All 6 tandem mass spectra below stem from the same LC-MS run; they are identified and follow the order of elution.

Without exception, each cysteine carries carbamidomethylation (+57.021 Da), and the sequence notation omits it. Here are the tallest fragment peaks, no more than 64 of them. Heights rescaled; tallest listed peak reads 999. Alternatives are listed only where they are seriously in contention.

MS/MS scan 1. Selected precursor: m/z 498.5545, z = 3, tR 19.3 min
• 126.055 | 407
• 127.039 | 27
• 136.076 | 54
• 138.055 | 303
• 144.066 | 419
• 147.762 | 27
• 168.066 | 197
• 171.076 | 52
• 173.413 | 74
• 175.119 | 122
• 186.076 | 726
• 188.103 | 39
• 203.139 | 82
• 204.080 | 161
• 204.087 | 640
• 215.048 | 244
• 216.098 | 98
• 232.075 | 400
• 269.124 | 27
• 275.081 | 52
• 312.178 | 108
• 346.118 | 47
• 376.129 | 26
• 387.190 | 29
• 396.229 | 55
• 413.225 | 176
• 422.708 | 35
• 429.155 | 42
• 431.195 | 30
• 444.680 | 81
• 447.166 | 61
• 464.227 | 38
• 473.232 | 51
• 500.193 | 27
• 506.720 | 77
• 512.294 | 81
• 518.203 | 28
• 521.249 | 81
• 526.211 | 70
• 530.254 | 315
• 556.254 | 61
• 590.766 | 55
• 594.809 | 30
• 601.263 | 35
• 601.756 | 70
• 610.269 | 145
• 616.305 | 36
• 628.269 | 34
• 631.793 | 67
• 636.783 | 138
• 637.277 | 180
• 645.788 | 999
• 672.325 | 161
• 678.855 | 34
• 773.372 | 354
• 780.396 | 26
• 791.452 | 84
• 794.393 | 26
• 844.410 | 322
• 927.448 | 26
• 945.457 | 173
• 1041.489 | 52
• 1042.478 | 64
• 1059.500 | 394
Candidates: {"ACNTATCVTHR + O-linked sugar of composition HexNAc1 (+203.079 Da) (site open)": "90%"}
Marked peaks: 175.119 [y1]; 312.178 [y2]; 413.225 [y3]; 512.294 [y4]; 672.325 [y5]; 773.372 [y6]; 387.190 [y6^2]; 844.410 [y7]; 422.708 [y7^2]; 945.457 [y8]; 473.232 [y8^2]; 1059.500 [y9]; 530.254 [y9^2]; 610.269 [y10^2]; 232.075 [b2]; 346.118 [b3]; 447.166 [b4]; 518.203 [b5]; 927.448 [y8-18]; 464.227 [y8-18^2]; 1041.489 [y9-18]; 1042.478 [y9-17]; 521.249 [y9-18^2]; 601.263 [y10-18^2]; 601.756 [y10-17^2]; 429.155 [b4-18]; 500.193 [b5-18]; 204.080 [a2]; 138.055 [HexNAc fragment oxonium]; 144.066 [HexNAc fragment oxonium]; 168.066 [HexNAc-2H2O oxonium]; 186.076 [HexNAc-H2O oxonium]; 204.087 [HexNAc oxonium]; 645.788 [Y0^2]; 188.103 [int. NT-28]; 216.098 [int. NT]; 275.081 [int. CN]; 376.129 [int. CNT]

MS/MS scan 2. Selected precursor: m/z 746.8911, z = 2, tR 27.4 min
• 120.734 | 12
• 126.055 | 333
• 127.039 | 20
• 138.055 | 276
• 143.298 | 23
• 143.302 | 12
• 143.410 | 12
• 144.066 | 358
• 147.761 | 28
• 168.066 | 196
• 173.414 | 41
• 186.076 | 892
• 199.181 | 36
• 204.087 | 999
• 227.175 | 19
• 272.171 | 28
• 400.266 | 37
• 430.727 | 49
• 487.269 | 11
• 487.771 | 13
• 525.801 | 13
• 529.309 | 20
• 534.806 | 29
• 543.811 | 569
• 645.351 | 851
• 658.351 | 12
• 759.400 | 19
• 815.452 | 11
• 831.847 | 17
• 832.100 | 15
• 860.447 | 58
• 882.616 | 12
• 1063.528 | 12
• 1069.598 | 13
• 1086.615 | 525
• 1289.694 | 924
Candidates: {"LLTTEEKPR, carrying O-linked sugar of composition HexNAc2 (+406.159 Da) at an undetermined site": "90%"}
Marked peaks: 272.171 [y2]; 400.266 [y3]; 529.309 [y4]; 658.351 [y5]; 759.400 [y6]; 860.447 [y7]; 430.727 [y7^2]; 487.269 [y8^2]; 227.175 [b2]; 815.452 [b7]; 199.181 [a2]; 138.055 [HexNAc fragment oxonium]; 144.066 [HexNAc fragment oxonium]; 168.066 [HexNAc-2H2O oxonium]; 186.076 [HexNAc-H2O oxonium]; 204.087 [HexNAc oxonium]; 543.811 [Y0^2]; 645.351 [Y1^2]; 1086.615 [Y0]; 1289.694 [Y1]; 487.771 [y8^2 isotope]

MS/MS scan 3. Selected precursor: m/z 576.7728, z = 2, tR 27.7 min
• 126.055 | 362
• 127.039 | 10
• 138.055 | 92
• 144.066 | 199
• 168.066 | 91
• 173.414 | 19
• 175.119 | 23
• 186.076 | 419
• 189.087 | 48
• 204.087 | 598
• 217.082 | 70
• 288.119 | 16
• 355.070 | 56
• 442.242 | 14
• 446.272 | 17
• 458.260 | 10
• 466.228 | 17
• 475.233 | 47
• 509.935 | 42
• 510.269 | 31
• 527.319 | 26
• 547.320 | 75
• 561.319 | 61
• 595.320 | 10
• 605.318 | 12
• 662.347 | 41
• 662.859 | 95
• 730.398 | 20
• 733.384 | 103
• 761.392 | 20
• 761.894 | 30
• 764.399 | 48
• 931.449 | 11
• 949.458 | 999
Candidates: {"SEADTSAIR, carrying O-linked sugar of composition HexNAc1 (+203.079 Da) at an undetermined site": "90%"}
Marked peaks: 175.119 [y1]; 446.272 [y4]; 547.320 [y5]; 662.347 [y6]; 733.384 [y7]; 217.082 [b2]; 288.119 [b3]; 189.087 [a2]; 138.055 [HexNAc fragment oxonium]; 144.066 [HexNAc fragment oxonium]; 168.066 [HexNAc-2H2O oxonium]; 186.076 [HexNAc-H2O oxonium]; 204.087 [HexNAc oxonium]; 475.233 [Y0^2]; 949.458 [Y0]

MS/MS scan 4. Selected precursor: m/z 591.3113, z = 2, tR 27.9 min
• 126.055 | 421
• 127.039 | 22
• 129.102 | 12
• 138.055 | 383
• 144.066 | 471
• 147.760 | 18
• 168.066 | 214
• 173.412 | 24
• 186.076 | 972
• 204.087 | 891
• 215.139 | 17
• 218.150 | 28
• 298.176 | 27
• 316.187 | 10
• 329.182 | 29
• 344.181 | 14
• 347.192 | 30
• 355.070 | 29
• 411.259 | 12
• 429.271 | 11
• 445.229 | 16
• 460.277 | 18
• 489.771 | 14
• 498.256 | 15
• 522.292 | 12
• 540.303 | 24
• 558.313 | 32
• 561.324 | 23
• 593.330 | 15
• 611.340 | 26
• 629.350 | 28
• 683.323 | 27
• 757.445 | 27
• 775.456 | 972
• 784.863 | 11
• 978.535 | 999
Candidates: {"LTTLEAK with O-linked sugar of composition HexNAc2 (+406.159 Da); the site is not settled": "90%"}
Marked peaks: 218.150 [y2]; 347.192 [y3]; 460.277 [y4]; 561.324 [y5]; 215.139 [b2]; 316.187 [b3]; 429.271 [b4]; 558.313 [b5]; 629.350 [b6]; 129.102 [y1-18]; 329.182 [y3-18]; 298.176 [b3-18]; 411.259 [b4-18]; 540.303 [b5-18]; 611.340 [b6-18]; 138.055 [HexNAc fragment oxonium]; 144.066 [HexNAc fragment oxonium]; 168.066 [HexNAc-2H2O oxonium]; 186.076 [HexNAc-H2O oxonium]; 204.087 [HexNAc oxonium]; 489.771 [Y1^2]; 775.456 [Y0]; 978.535 [Y1]; 344.181 [int. TLE]; 445.229 [int. TTLE]

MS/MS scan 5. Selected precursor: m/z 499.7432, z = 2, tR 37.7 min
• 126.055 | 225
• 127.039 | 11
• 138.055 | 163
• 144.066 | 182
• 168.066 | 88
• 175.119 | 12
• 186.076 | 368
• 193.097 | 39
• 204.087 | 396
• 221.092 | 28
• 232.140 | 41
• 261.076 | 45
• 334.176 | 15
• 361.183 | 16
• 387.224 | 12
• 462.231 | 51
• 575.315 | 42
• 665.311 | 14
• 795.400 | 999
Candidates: {"GYIT[+203.0794]EGR": "90%"}
Elemental formula: C42H67N11O17
Monoisotopic mass: 997.4716 Da
Precursor error: +0.2 ppm
Share of listed intensity explained: 89%
Bond coverage: 5 of 6
Source protein: Mucin-16 (MUC16, Q8WXI7)
Location: 1045-1051
Order taken from the database: G1-Y2
Marked peaks: 175.119 [y1]; 232.140 [y2]; 361.183 [y3]; 462.231 [y4]; 575.315 [y5]; 221.092 [b2]; 334.176 [b3]; 193.097 [a2]; 138.055 [HexNAc fragment oxonium]; 144.066 [HexNAc fragment oxonium]; 168.066 [HexNAc-2H2O oxonium]; 186.076 [HexNAc-H2O oxonium]; 204.087 [HexNAc oxonium]; 795.400 [Y0]

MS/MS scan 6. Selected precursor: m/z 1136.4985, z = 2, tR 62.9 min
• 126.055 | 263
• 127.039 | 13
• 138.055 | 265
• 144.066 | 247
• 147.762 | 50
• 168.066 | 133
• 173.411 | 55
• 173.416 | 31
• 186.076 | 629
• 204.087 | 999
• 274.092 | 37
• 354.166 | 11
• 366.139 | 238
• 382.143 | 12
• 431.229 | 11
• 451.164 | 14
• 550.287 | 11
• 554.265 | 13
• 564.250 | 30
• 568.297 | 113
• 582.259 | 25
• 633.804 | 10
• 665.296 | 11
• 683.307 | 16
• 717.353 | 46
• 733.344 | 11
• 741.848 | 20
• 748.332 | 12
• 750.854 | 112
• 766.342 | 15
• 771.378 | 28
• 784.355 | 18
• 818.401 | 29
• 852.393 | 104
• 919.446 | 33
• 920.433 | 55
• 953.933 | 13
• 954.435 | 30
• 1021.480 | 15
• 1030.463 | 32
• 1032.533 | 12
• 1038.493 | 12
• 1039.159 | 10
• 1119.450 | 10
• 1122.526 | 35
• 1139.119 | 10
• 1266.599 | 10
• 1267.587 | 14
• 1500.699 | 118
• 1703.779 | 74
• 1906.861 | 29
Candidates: {"SFM[+15.9949]SLTTPTQSER + O-linked sugar of composition HexNAc3Hex1 (+771.291 Da) (site open)": "90%"}
Marked peaks: 717.353 [y6]; 818.401 [y7]; 919.446 [y8]; 1032.533 [y9]; 1266.599 [y11]; 633.804 [y11^2]; 382.143 [b3]; 582.259 [b5]; 683.307 [b6]; 784.355 [b7]; 451.164 [b4-18]; 564.250 [b5-18]; 665.296 [b6-18]; 766.342 [b7-18]; 554.265 [a5]; 138.055 [HexNAc fragment oxonium]; 144.066 [HexNAc fragment oxonium]; 168.066 [HexNAc-2H2O oxonium]; 186.076 [HexNAc-H2O oxonium]; 204.087 [HexNAc oxonium]; 366.139 [HexHexNAc oxonium]; 750.854 [Y0^2]; 852.393 [Y1^2]; 1500.699 [Y0]; 1703.779 [Y1]

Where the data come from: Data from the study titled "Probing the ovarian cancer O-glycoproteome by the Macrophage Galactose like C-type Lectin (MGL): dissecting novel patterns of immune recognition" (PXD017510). Organism of origin: Homo sapiens. The study probes the ovarian cancer O-glycoproteome for Tn-carrying glycopeptides that bind the dendritic cell lectin MGL, using lectin weak affinity chromatography with MGL or VVA on glycoengineered ovarian cancer cells (COSMC knockout SimpleCells) and tumor tissues. These runs are VVA-enriched glycopeptides from total cell lysate or secretome of two ovarian cancer cell lines. Proteolysis was carried out with trypsin. Fragmentation: HCD; instrument: Orbitrap Fusion.